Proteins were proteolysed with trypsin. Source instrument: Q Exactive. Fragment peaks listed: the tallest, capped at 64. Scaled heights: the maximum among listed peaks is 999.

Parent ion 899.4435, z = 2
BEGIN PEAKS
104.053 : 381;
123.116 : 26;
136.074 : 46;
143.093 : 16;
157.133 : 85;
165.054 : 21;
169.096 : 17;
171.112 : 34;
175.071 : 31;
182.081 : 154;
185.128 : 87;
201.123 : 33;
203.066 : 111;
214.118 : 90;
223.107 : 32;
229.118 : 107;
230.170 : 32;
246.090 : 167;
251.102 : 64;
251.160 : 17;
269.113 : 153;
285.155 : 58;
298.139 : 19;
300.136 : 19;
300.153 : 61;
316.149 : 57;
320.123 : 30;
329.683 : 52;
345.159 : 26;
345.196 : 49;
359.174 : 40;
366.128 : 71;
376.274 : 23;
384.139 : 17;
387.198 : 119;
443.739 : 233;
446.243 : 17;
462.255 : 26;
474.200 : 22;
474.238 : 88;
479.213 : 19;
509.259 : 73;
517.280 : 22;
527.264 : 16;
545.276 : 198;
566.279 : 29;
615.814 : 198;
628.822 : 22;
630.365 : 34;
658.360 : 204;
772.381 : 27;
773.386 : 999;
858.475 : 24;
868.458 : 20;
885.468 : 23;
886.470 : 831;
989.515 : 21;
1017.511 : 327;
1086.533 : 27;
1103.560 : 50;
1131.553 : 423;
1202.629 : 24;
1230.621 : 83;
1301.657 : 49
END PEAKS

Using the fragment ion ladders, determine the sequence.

The precursor ion at m/z 899.4435 carries charge 2+, so its neutral mass is 1796.872 Da.

Stepping through the y ions from the C-terminus, beginning from water plus a proton (19.018):
y1 182.081: +163.063 = Y
y2 269.113: +87.032 = S
y3 384.139: +115.026 = D
What is left from the last y ion to MH+: 1413.74 = an unassigned stretch

b series read N-terminus first; origin at a proton (1.007):
b1 345.196: +344.189 = D with the terminal +229.16
b2 474.238: +129.042 = E
b3 545.276: +71.038 = A
b4 658.360: +113.084 = L/I
b5 773.386: +115.026 = D
b6 886.470: +113.084 = L/I
b7 1017.511: +131.041 = M
b8 1131.553: +114.042 = N
b9 1230.621: +99.068 = V
b10 1301.657: +71.036 = A

From b 1301.657, y 384.139 and the neutral mass: 113.09 = L/I

The matching sequence is [TMT6plex]-DEAIDLMNVALDSY, which has a calculated mass of 1796.871 Da. The mass differences alone cannot distinguish L from I.

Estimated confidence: 99%
Explained peaks: 104.05 -> imm M, 136.07 -> imm Y, 157.13 -> int AI-CO, 171.11 -> int VA, 175.07 -> int DS-CO, 182.08 -> y1, 185.13 -> int AI, 201.12 -> int ID-CO, 203.07 -> int DS, 214.12 -> int NV, 229.12 -> int ID, 230.17 -> cleaved tag, 246.09 -> int MN, 251.10 -> y2-H2O, 269.11 -> y2, 285.16 -> int NVA, 298.14 -> int LDS-H2O, 300.15 -> int AID, 316.15 -> int LDS, 345.16 -> int MNV, 345.20 -> b1, 359.17 -> int LMN, 366.13 -> y3-H2O, 384.14 -> y3, 446.24 -> a2, 474.20 -> int DLMN, 474.24 -> b2, 479.21 -> y4-H2O, 517.28 -> a3, 527.26 -> b3-H2O, 545.28 -> b3, 630.37 -> a4, 658.36 -> b4, 773.39 -> b5, 858.48 -> a6, 868.46 -> b6-H2O, 886.47 -> b6, 989.52 -> a7, 1017.51 -> b7, 1103.56 -> a8, 1131.55 -> b8, 1202.63 -> a9, 1230.62 -> b9, 1301.66 -> b10